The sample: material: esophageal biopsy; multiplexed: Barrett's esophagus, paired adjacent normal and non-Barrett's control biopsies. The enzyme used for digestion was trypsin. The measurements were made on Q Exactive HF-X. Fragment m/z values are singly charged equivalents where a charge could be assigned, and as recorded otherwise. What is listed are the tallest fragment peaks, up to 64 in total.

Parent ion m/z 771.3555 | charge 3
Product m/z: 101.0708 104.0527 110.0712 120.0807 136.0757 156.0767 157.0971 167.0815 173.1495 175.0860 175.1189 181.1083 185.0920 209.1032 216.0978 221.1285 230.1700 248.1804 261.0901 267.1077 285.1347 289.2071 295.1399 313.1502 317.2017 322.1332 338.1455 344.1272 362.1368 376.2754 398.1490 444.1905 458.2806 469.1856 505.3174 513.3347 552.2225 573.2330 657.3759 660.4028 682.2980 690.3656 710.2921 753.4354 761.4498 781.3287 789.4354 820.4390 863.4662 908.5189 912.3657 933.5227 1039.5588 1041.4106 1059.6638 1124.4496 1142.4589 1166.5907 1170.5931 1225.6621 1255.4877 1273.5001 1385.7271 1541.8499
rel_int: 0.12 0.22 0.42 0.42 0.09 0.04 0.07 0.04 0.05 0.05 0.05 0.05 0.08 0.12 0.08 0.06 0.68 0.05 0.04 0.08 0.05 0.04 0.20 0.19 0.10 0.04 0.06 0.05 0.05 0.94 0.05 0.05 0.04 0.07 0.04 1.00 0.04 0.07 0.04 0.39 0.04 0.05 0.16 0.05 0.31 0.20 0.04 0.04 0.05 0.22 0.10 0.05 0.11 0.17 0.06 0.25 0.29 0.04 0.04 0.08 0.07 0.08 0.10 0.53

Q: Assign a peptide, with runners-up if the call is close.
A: PSQMEHAMETMMFTFHK[+229.1629], high, 99%

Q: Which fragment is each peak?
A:
101.07  imm Q
104.05  imm M
110.07  imm H
120.08  imm F
157.10  a2
167.08  b2-18
181.11  internal HA-28
185.09  b2
209.10  internal HA
216.10  internal SQ
230.17  intact tag
261.09  internal ME
267.11  internal EH
285.13  internal FH
295.14  b3-18
313.15  b3
338.15  internal EHA
344.13  internal MET-18
362.14  internal MET
376.28  y1
398.15  internal MEH
444.19  b4
469.19  internal MEHA
513.33  y2
573.23  b5
660.40  y3
682.30  a6
710.29  b6
761.45  y4
781.33  b7
908.52  y5
912.37  b8
1039.56  y6
1041.41  b9
1124.45  b10-18
1142.46  b10
1170.59  y7
1255.49  b11-18
1273.50  b11

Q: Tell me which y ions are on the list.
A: y1, y2, y3, y4, y5, y6 and y7.

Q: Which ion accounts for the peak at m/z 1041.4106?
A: The peak at m/z 1041.4106 is the ion b9, which here means the first 9 residues (PSQMEHAME), charge 1+.

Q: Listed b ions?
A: b2, b3, b4, b5, b6, b7, b8, b9, b10 and b11.